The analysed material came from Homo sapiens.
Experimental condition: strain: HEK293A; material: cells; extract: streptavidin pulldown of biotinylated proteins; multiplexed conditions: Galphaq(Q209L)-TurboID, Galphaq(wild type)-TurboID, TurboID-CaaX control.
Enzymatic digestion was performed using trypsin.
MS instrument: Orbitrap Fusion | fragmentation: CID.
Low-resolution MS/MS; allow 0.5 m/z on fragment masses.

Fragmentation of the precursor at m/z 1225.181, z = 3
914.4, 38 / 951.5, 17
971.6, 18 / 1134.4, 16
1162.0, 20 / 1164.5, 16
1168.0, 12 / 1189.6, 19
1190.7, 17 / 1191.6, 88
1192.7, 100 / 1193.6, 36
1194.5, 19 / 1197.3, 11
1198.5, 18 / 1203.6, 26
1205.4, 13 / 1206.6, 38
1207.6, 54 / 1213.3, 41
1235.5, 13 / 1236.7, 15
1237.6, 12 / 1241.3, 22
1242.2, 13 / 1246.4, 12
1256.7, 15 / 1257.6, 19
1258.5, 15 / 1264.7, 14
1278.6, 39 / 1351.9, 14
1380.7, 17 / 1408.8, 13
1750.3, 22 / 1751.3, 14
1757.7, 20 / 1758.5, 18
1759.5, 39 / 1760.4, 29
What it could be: no confident match